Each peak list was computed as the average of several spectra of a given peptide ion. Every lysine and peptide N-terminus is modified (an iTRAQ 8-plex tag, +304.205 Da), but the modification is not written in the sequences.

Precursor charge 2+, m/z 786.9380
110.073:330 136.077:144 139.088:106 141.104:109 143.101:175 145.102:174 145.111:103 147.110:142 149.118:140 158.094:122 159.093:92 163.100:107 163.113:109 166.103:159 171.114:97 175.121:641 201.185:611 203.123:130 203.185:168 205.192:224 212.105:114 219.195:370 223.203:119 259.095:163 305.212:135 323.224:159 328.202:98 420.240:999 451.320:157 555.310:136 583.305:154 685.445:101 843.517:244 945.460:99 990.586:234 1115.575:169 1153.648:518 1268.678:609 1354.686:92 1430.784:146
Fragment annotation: 175.121 y1 +R | 685.445 y7 | 843.517 y9 +GT | 990.586 y10 +F | 1153.648 y11 +Y | 420.240 b1 +D | 583.305 b2 +Y | 945.460 b6 | 1115.575 b8 +LG | 158.094 y1-NH3 | 328.202 y3-NH3 | 555.310 a2 | 171.114 GL internal | 136.077 imm. Y | 305.212 intact tag
Proposed peptides:
1) DYFGTGLGIAVR (secure)
Mods: only the fixed ones | Monoisotopic mass: 1571.8614 Da | Explained intensity: 45% | Backbone bonds with an ion: 7 of 11 | From protein: Putative ABC transporter arginine-binding protein 2 (artI, P30859) | Order not shown by the fragments: G4-T5, L7-G8, I9-V11

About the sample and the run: Organism: Escherichia coli. The experiment used HCD for fragmentation.